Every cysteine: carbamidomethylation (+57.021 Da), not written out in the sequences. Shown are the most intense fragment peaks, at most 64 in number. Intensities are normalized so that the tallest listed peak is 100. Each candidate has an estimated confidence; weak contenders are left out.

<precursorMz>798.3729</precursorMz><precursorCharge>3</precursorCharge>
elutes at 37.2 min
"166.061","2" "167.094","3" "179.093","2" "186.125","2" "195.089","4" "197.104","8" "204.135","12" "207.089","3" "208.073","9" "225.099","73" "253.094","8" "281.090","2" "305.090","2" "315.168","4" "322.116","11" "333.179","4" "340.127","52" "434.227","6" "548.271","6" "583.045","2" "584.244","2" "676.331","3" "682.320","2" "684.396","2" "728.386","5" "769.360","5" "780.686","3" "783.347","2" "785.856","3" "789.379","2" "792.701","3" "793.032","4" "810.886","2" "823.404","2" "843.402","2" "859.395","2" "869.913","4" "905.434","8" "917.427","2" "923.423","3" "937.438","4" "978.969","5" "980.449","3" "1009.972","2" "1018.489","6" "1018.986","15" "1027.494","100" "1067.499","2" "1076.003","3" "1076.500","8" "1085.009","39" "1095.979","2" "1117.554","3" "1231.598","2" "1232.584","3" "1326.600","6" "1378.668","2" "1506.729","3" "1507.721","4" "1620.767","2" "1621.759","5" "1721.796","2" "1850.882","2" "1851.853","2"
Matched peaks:
ion	m/z
y2+	204.135
y3+	333.179
y3++	167.094
y4+	434.227
y5+	548.271
y6+	676.331
y7+	823.404
y8+	937.438
y11+	1326.600
y14++	869.913
y15++	905.434
y16++	978.969
y17++	1027.494
y18++	1085.009
y19+++	769.360
b2+	225.099
b3+	340.127
b5+	584.244
b7+	783.347
b9+	1067.499
b13++	785.856
b14++	859.395
b15++	923.423
b16++	980.449
y2-H2O+	186.125
y3-H2O+	315.168
y14-NH3+	1721.796
y17-H2O++	1018.489
y17-NH3++	1018.986
y18-H2O++	1076.003
y18-NH3++	1076.500
b2-H2O+	207.089
b3-H2O+	322.116
a2+	197.104
prec-NH3+++	792.701
internal HD	253.094
internal PFAQQR	728.386
prec-NH3+++ isotope	793.032
Top hit: SHDPFAQQRPYENFQNTEGK (almost certain)
Modifications: none
Backbone bonds with an ion: 15 of 19
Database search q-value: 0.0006

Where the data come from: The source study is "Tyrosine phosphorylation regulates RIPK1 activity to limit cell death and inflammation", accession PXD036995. The sample was sourced from Homo sapiens. Peptides were generated by digestion with trypsin. Fragment spectra were generated by HCD and measured on Orbitrap Fusion.